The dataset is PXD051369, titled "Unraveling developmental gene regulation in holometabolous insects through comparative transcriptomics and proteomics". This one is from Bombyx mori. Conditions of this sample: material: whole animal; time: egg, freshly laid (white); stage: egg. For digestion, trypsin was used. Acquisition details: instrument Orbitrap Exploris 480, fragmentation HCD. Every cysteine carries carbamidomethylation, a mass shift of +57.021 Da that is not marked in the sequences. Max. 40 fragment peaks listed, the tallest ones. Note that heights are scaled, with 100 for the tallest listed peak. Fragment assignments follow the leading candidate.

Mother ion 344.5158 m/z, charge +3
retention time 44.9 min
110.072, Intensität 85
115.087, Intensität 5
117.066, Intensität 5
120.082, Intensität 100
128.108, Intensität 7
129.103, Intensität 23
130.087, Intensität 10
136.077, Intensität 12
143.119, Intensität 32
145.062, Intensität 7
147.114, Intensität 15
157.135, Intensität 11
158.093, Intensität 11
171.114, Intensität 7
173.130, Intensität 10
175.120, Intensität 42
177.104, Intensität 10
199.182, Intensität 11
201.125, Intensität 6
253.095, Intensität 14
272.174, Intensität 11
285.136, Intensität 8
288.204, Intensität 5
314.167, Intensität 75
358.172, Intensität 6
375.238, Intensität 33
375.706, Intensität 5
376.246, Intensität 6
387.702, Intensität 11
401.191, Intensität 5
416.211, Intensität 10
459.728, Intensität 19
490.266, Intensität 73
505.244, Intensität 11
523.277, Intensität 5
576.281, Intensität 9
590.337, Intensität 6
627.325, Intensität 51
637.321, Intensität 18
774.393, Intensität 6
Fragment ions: 120.082 -> imm. F, 110.072 -> imm. H, 314.167 -> y5++, 490.266 -> y4, 627.325 -> y5, 175.120 -> y1, 375.238 -> y3, 459.728 -> y8++, 253.095 -> int(HD), 158.093 -> y1-NH3, 387.702 -> y6++, 416.211 -> y7++, 173.130 -> a2, 285.136 -> int(FH), 145.062 -> int(SG), 201.125 -> b2, 774.393 -> y6, 288.204 -> y2, 117.066 -> int(SG-CO)
Proposed sequence: ISGFHDSIR
Conf.: near certain
Could also be: none found
Modified residues: none | Backbone bonds with an ion: 8 of 8 | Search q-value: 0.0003 | Species: Bombyx mori